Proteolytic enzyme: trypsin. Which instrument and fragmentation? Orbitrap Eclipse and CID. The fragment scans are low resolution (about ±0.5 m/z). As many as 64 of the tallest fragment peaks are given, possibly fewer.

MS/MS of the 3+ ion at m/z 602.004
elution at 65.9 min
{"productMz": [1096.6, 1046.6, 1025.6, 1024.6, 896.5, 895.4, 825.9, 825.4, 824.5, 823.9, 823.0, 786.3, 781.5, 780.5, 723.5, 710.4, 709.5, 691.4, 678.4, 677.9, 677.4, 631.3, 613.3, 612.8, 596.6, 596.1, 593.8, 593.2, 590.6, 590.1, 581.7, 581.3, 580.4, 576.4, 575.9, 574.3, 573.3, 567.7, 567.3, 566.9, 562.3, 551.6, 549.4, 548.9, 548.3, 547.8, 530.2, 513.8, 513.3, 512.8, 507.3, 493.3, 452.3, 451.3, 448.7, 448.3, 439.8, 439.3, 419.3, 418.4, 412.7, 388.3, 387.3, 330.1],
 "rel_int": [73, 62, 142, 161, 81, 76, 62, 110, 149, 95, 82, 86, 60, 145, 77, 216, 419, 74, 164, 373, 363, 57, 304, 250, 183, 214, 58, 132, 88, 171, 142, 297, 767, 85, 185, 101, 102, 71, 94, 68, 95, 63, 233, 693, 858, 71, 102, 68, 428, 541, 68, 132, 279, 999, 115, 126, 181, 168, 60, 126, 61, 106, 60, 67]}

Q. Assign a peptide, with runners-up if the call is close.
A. {"[TMTpro]-LAYATAEAEEK[TMTpro]": "secure"}

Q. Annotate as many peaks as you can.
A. b1 at 418.4, b6-H2O 2+ at 439.3, b6 2+ at 448.3, y1 at 451.3, y1 iso1 at 452.3, b7 2+ at 512.8, b8 2+ at 548.3, y2-H2O at 562.3, y2 at 580.4, y2 iso1 at 581.3, precursor-H2O 3+ at 596.1, b9 2+ at 612.8, b10 2+ at 677.4, y3-H2O at 691.4, y3 at 709.5, y3 iso1 at 710.4, b4 at 723.5, y4 at 780.5, y4 iso1 at 781.5, b5 at 824.5, b7 at 1024.6

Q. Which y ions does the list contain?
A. y1, y2, y3 and y4.

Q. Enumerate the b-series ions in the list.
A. b1, b4, b5, b6, b7, b8, b9 and b10.

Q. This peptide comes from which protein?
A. DNA 3'-5' helicase (KY5_3639c, A0A291QB03), residues 375 to 385.